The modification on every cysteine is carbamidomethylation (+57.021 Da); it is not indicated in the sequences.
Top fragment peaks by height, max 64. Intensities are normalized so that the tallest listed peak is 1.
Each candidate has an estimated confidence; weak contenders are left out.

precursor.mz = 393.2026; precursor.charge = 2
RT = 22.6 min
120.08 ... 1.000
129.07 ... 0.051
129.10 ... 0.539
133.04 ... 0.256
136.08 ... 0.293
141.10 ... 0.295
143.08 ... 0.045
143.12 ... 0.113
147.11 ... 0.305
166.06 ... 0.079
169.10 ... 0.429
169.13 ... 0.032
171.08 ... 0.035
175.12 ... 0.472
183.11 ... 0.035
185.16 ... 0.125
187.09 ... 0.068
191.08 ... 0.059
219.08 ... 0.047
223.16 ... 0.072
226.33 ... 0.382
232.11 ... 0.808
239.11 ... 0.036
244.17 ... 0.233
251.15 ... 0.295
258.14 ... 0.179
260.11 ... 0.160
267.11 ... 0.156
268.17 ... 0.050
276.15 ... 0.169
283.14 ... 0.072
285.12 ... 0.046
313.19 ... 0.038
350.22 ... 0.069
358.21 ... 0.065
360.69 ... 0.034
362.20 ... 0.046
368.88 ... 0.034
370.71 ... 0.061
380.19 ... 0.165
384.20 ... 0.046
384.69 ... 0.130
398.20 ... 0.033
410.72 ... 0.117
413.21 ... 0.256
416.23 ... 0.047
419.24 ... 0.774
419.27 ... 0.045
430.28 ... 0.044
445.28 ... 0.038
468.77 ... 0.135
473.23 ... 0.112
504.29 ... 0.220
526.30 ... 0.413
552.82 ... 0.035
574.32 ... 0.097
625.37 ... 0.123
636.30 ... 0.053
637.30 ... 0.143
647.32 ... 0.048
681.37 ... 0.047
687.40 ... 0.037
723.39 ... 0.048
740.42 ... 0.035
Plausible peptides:
  CVPQGPK (confidence 0.90)
Modifications: only the fixed ones | Elemental formula: C33H56N10O10S | Theoretical neutral mass: 784.3902 Da | Precursor mass error: +0.6 ppm | Matched intensity: 31% | Cleavages seen: 4 of 6 | Protein: Procollagen, type IV, alpha 1, isoform CRA_b (Col4a1, A6IWQ4) | Residues the ladder does not order: P3-G5
Assignments: y(1)-H2O at 129.10 | a(1) at 133.04 | y(1) at 147.11 | a(2) at 232.11 | y(2) at 244.17 | b(2) at 260.11 | y(6)++ at 313.19 | internal PQGP at 380.19 | prec-H2O++ at 384.20 | prec-NH3++ at 384.69 | y(5) at 526.30 | y(6) at 625.37

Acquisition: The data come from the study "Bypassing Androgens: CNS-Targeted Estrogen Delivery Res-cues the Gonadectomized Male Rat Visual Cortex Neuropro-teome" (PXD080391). Species: Rattus norvegicus. The sample: strain: Brown Norway; material: visual cortex; treatment: orchiectomy. The protease here was trypsin. Data were collected on Orbitrap Exploris 480.